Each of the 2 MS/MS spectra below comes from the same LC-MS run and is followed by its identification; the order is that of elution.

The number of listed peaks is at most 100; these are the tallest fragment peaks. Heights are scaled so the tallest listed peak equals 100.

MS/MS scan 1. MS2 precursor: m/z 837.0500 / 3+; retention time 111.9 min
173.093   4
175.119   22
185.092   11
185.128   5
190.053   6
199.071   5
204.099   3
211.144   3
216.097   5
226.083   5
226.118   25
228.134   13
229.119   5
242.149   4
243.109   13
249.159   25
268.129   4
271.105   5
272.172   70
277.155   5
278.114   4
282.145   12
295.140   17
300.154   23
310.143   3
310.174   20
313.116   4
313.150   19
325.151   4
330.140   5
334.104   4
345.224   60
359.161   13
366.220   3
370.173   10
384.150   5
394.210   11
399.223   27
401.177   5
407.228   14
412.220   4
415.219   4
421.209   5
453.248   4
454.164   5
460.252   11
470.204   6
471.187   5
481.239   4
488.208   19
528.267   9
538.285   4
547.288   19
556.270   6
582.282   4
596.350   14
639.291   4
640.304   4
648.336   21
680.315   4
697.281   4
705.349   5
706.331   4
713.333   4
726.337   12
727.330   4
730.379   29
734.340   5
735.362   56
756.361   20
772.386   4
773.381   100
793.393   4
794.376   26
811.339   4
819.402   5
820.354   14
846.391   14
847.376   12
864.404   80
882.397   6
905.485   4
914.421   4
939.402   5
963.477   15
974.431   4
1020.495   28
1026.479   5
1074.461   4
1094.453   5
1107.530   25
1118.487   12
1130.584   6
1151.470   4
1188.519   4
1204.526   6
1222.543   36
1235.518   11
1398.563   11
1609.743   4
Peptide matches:
* SANQSPQ[Deamidated]SVGSSGVDSGVESTSDGLR 90%
* SANQSPQSVGSSGVDSGVESTSDGLR at M+1 10%
Either deamidation, or the instrument picked a heavier isotope.
Interpreted peaks (top candidate):
175.119  y1
295.140  internal QSP-H2O
313.150  internal QSP
330.140  internal NQS
345.224  y3
384.150  b4-NH3
401.177  b4
460.252  y4
470.204  b5-H2O
471.187  b5-NH3
488.208  b5
547.288  y5
648.336  y6
697.281  b7-NH3
735.362  y7
846.391  y8-H2O
847.376  y8-NH3
864.404  y8
882.397  b9-H2O
939.402  b10-H2O
963.477  y9
1020.495  y10
1107.530  y11
1188.519  b13
1204.526  y12-H2O
1222.543  y12
1609.743  y17

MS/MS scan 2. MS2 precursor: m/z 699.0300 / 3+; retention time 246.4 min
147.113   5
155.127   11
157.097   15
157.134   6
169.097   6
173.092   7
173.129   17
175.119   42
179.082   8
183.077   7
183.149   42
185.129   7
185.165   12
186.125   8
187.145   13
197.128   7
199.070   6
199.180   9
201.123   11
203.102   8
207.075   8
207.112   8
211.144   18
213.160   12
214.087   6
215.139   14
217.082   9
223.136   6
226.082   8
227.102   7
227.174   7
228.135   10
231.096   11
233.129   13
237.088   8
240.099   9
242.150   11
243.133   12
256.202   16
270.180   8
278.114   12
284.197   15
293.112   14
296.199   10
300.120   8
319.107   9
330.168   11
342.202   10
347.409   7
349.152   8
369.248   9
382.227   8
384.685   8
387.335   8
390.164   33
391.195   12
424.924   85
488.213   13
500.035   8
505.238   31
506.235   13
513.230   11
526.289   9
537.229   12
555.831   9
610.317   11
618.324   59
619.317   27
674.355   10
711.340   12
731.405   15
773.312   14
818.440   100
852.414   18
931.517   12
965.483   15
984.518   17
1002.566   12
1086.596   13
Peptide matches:
* TESLIQQYEAISLLNSER at M+1 90%
Interpreted peaks:
175.119  y1
203.102  a2
231.096  b2
300.120  b3-H2O
330.168  internal ESL
391.195  y3
488.213  y4-NH3
505.238  y4
526.289  b5-H2O
618.324  y5
731.405  y6
818.440  y7
931.517  y8
1002.566  y9

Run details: The origin of the sample is Homo sapiens. Conditions of this sample: material: eutopic endometrial stromal cells; clinical group: control (no endometriosis); method: SILAC spike-in standard, Q Exactive LC-MS/MS. Proteins were digested with trypsin. Fragmented using HCD.